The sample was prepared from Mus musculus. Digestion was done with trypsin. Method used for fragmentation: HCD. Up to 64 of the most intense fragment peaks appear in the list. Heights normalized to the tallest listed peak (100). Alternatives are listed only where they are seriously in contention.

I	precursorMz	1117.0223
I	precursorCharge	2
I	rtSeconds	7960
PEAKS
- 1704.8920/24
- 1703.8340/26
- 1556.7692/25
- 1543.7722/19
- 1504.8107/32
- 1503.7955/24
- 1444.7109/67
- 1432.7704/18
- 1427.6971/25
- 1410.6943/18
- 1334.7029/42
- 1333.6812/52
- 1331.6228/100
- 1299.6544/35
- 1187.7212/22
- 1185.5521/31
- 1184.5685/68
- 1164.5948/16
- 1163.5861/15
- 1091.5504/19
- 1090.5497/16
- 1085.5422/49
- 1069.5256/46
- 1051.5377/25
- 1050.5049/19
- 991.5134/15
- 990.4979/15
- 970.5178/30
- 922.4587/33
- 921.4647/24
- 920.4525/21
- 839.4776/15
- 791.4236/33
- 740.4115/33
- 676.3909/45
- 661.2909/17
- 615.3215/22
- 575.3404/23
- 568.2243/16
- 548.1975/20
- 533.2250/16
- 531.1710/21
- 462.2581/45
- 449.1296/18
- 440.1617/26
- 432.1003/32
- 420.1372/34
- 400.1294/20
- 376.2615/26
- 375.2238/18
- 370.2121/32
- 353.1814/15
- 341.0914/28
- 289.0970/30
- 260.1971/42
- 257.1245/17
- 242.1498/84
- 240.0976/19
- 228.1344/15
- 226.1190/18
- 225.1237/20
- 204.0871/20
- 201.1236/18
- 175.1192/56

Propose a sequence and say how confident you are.
LQQC(cam)C(cam)VIFDFMDTLSDLK (99%)

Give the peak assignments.
225.12 b2-NH3, 242.15 b2, 260.20 y2, 353.18 b3-NH3, 370.21 b3, 375.22 y3, 420.14 internal C(cam)C(cam)V, 449.13 internal QC(cam)C(cam), 462.26 y4, 533.23 internal C(cam)C(cam)VI, 548.20 internal QC(cam)C(cam)V, 575.34 y5, 676.39 y6, 791.42 y7, 922.46 y8, 1069.53 y9, 1184.57 y10, 1331.62 y11, 1427.70 y12-NH3, 1444.71 y12, 1543.77 y13, 1703.83 y14

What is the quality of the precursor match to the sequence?
Calculation gives m/z 1117.0205, hence an error of +1.6 ppm.

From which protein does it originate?
Serine/threonine-protein phosphatase 2A 56 kDa regulatory subunit epsilon isoform (Ppp2r5e, Q61151), residues 67 to 84.

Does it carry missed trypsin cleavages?
There are none.

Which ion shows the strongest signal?
The ion y11 gives the peak at m/z 1331.6228; it corresponds to the last 11 residues (FDFMDTLSDLK), charge 1+.